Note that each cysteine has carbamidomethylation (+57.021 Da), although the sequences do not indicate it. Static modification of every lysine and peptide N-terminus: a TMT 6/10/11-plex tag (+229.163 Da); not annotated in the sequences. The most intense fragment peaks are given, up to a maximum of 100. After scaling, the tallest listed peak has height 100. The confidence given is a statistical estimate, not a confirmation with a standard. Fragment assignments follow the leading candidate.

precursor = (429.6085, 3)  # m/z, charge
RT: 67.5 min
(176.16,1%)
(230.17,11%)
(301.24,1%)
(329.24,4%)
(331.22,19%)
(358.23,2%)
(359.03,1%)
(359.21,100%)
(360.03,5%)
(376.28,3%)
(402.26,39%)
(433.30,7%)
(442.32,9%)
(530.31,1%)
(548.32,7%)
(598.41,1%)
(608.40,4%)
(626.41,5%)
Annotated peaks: 376.28 = y1 +K; 433.30 = y2 +G; 548.32 = y3 +N[Deamidated]; 329.24 = b1 +V; 442.32 = b2 +L; 626.41 = b4 +PS; 530.31 = y3-H2O; 608.40 = b4-H2O; 301.24 = a1; 598.41 = a4; 230.17 = cleaved tag
Candidate sequences:
- VLPSLN[Deamidated]GK 99%
Calculated mass: 1285.8011 Da
Precursor mass error: +2.0 ppm
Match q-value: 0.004
Neutral mass: 1285.804 Da
Order not shown by the fragments: P3-S4

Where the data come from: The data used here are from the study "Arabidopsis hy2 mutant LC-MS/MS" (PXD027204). Sample: Arabidopsis thaliana. Protease for the digest: trypsin. Fragmentation: HCD; instrument: Orbitrap Fusion Lumos.